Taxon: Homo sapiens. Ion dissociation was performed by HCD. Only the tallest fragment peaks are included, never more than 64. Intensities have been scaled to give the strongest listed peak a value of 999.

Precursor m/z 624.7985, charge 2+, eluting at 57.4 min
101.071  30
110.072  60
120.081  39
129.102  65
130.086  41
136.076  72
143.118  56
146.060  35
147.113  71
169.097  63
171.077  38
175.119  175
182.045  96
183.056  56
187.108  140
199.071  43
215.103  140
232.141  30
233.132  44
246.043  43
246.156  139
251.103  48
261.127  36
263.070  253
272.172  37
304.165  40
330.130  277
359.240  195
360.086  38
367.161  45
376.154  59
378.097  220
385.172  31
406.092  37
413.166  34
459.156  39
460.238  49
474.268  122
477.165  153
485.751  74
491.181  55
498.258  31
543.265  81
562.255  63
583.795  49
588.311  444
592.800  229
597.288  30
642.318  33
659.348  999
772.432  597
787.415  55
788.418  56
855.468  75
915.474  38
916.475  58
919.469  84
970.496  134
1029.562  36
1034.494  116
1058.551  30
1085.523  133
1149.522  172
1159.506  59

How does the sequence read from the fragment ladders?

With m/z 624.7985 and charge 2+, the precursor has a neutral mass of 1247.582 Da.

Reading from the C-terminal end, the y series starts at water plus a proton (19.018):
y1 175.119: +156.101 = R
y2 246.156: +71.037 = A
y3 359.240: +113.084 = L/I
y4 474.268: +115.028 = D
y5 588.311: +114.043 = N
y6 659.348: +71.037 = A
y7 772.432: +113.084 = L/I
y8 919.469: +147.037 = M(+15.99)
y9 1034.494: +115.025 = D
y10 1149.522: +115.028 = D
Intact peptide (MH+) less the final y ion: 99.07 = V

For the b series, read from the N-terminus and start from a proton (1.007):
b2 215.103: +214.096 = a gap (could be D + V, in either order)
b3 330.130: +115.027 = D
b4 477.165: +147.035 = M(+15.99)

The peptide VDDM(ox)LANDIAR is the match, with a theoretical mass of 1247.582 Da. The ladders do not distinguish L from I.

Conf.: 99%
Annotated peaks: [(175.119, "y1"), (187.108, "a2"), (215.103, "b2"), (233.132, "internal M(ox)L-CO"), (246.156, "y2"), (261.127, "internal M(ox)L"), (263.070, "internal DM(ox)"), (330.130, "b3"), (359.240, "y3"), (376.154, "internal DM(ox)L"), (378.097, "internal DDM(ox)"), (413.166, "b4-CH4SO"), (459.156, "b4-H2O"), (460.238, "y8++"), (474.268, "y4"), (477.165, "b4"), (491.181, "internal DDM(ox)L"), (588.311, "y5"), (592.800, "p-CH4SO++"), (597.288, "b6-CH4SO"), (642.318, "y6-NH3"), (659.348, "y6"), (772.432, "y7"), (855.468, "y8-CH4SO"), (919.469, "y8"), (970.496, "y9-CH4SO"), (1034.494, "y9"), (1085.523, "y10-CH4SO"), (1149.522, "y10")]